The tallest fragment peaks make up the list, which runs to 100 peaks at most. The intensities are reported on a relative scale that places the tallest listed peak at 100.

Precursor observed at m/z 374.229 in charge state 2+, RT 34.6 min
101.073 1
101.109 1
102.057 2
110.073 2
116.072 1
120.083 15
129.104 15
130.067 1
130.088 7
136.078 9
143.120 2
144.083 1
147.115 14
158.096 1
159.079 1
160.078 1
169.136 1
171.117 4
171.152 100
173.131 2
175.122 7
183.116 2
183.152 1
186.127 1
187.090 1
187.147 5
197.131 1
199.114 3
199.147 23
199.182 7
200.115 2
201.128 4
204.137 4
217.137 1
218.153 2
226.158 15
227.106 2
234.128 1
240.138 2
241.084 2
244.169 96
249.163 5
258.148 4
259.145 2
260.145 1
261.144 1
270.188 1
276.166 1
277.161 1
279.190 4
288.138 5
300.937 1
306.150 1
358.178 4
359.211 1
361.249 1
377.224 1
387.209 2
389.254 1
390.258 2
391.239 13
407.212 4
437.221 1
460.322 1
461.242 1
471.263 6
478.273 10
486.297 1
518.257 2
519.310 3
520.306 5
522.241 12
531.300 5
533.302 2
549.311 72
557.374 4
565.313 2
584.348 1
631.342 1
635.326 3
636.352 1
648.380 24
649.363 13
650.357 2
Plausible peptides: {"VVASFPK": 0.99}
PTMs: none | Formula: C36H58N8O9 | Calculated monoisotopic mass: 746.4327 Da | Share of listed intensity explained: 72% | Cleavages seen: 6 of 6 | Protein's organism: Carnobacterium divergens
Fragment matches: 147.12 is y1, 244.17 is y2, 391.24 is y3, 478.27 is y4, 549.31 is y5, 648.38 is y6, 199.15 is b2, 270.19 is b3, 129.10 is y1-H2O, 130.09 is y1-NH3, 226.16 is y2-H2O, 461.24 is y4-NH3, 531.30 is y5-H2O, 171.15 is a2, 159.08 is int AS, 240.14 is int VAS-H2O, 258.15 is int VAS, 288.14 is int ASF-H2O, 306.15 is int ASF, 101.11 is K immonium, 120.08 is F immonium

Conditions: Sample conditions: material: bacterial cells; medium: meat simulation medium; time: exponential growth phase. Cleaved with trypsin. MS2 spectra: HCD, acquired on Q Exactive HF-X.